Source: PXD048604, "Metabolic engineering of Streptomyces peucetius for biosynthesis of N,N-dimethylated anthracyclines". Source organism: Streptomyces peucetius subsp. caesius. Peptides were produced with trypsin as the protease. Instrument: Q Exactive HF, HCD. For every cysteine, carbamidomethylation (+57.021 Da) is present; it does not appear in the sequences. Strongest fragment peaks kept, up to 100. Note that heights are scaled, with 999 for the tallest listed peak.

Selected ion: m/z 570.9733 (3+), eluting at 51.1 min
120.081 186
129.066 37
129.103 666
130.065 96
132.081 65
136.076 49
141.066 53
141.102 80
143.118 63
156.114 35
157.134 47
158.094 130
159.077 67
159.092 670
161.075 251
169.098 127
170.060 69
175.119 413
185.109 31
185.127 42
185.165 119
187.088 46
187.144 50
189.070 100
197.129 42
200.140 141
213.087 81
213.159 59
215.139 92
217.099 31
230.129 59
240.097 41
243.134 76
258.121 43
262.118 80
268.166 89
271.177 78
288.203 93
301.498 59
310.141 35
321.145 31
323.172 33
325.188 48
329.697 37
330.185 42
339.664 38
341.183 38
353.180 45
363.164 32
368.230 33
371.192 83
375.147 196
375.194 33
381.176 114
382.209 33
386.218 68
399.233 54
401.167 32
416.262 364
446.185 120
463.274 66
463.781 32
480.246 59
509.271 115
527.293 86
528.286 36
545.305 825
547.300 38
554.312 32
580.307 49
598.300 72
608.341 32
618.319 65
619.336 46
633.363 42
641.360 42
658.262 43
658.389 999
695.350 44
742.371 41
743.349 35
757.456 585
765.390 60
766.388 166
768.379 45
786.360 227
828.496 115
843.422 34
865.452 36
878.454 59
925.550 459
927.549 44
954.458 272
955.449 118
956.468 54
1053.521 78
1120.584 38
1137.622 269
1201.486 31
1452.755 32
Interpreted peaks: 141.102 (int PA-CO) | 158.094 (y1-NH3) | 159.092 (imm W) | 161.075 (a2) | 169.098 (int PA) | 175.119 (y1) | 185.165 (int VL-CO) | 189.070 (b2) | 200.140 (int AK) | 213.087 (int PD) | 213.159 (int VL) | 215.139 (int LE-CO) | 243.134 (int LE) | 268.166 (int PAV) | 271.177 (y2-NH3) | 288.203 (y2) | 310.141 (int PDP) | 329.697 (y5²⁺) | 341.183 (int KPD) | 353.180 (int LEQ-H2O) | 371.192 (int LEQ) | 375.147 (b3) | 381.176 (int PDPA) | 386.218 (int WAK) | 399.233 (y3-NH3) | 416.262 (y3) | 446.185 (b4) | 463.274 (y8²⁺) | 480.246 (int PDPAV) | 527.293 (y4-H2O) | 528.286 (y4-NH3) | 545.305 (y4) | 633.363 (y11²⁺) | 641.360 (y5-NH3) | 658.389 (y5) | 757.456 (y6) | 786.360 (b7) | 828.496 (y7) | 925.550 (y8) | 954.458 (b9) | 1053.521 (b10) | 1120.584 (y10-NH3) | 1137.622 (y10)
ID: GMWAKPDPAVLEQLR (99%)
PTMs: none; Calculated monoisotopic mass: 1709.8923 Da; Matched intensity: 69%; Bonds covered: 12 of 14; Stretches of unproven order: G1-M2, P6-D7